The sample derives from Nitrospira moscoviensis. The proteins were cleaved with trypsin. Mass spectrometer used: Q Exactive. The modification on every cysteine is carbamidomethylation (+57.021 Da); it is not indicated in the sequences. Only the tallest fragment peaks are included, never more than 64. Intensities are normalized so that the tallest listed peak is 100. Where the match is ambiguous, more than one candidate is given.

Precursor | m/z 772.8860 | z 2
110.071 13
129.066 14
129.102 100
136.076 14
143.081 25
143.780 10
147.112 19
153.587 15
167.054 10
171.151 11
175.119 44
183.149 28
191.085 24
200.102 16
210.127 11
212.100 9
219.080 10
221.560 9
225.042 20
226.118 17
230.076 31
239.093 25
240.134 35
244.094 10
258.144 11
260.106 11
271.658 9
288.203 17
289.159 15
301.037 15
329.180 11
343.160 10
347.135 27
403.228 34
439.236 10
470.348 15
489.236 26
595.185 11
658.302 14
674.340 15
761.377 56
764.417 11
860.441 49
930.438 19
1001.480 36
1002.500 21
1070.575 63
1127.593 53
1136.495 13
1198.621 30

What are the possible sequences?
SMQAGPIVSGVDVER
Chance of being right: 99%

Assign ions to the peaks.
y1 175.119 | y3 403.228 | y6 674.340 | y7 761.377 | y8 860.441 | y10 1070.575 | y11 1127.593 | y12 1198.621 | b2 219.080 | b3 347.135 | a2 191.085 | int AGP 226.118

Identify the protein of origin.
Uncharacterized protein (NITMOv2_3807, A0A0K2GHT8), residues 2 to 16.

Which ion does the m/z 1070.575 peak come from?
Peak at m/z 1070.575, assigned y10: the last 10 residues (PIVSGVDVER), charge 1+.

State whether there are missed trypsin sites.
None present.